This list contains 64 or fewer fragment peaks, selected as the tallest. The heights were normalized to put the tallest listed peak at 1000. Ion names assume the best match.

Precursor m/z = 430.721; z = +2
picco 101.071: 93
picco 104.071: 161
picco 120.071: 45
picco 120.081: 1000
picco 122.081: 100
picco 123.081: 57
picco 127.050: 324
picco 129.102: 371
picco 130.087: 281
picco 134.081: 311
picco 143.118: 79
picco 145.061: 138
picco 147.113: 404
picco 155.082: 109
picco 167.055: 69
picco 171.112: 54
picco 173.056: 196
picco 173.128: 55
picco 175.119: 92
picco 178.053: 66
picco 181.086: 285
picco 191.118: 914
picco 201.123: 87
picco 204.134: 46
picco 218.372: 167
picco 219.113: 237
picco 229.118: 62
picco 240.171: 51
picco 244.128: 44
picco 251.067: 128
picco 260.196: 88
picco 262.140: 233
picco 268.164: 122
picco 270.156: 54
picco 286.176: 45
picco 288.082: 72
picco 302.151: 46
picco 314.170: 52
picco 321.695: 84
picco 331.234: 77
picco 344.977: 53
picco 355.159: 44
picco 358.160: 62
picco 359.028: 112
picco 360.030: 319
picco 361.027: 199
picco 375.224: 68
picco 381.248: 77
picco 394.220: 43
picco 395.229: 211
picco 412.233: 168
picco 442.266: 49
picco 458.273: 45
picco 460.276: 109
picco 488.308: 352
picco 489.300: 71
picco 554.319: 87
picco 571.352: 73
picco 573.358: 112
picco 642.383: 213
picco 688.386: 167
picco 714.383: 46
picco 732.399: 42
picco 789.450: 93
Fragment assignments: 147.113 -> y1; 260.196 -> y2; 331.234 -> y3; 460.276 -> y4; 573.358 -> y5; 688.386 -> y6; 173.056 -> b2; 288.082 -> b3; 129.102 -> y1-H2O; 130.087 -> y1-NH3; 442.266 -> y4-H2O; 145.061 -> a2
Top candidate: GDDLQ[Deamidated]AIK
ID confidence: confident, 99%
Not ruled out: none close
Mods: deamidation on Q5 | Calculated monoisotopic mass: 859.4287 Da | Share of listed intensity explained: 21% | Backbone bonds with an ion: 6 of 7 | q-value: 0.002 | Order not shown by the fragments: G1-D2

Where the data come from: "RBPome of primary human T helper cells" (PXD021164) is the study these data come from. The origin of the sample is Homo sapiens. The sample: material: induced regulatory CD4+ T cells; treatment: UV crosslinking; extract: oligo-dT RNA interactome capture eluate, RNase treated. Digestion enzyme: trypsin. Setup: Q Exactive HF, HCD.